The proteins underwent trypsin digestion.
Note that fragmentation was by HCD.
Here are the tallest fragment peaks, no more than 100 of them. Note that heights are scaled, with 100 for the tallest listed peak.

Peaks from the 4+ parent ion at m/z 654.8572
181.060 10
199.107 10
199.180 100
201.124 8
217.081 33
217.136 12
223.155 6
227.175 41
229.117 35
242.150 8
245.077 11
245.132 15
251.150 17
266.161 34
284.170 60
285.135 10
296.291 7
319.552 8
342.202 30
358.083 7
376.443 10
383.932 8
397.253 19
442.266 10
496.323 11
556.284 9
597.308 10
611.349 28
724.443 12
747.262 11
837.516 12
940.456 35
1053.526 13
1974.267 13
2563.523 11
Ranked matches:
1) ILDEPTTGLHFADIQQLLDVLHK (prob. 90%)
Monoisotopic mass: 2615.3959 Da
Precursor error: +1.4 ppm
Share of listed intensity explained: 70%
Cleavages seen: 8 of 22
Observed mass: 2615.400 Da
Cleavage: one end was not made by the enzyme
Peaks accounted for: y2+ = 284.170; y3+ = 397.253; y4+ = 496.323; y5+ = 611.349; y6+++ = 242.150; y7+ = 837.516; b2+ = 227.175; b3+ = 342.202; y2-H2O+ = 266.161; a2+ = 199.180; int(PT) = 199.107; int(LD-CO) = 201.124; int(DE-CO) = 217.081; int(LH-CO) = 223.155; int(LD) = 229.117; int(DE) = 245.077; int(LH) = 251.150; int(HF) = 285.135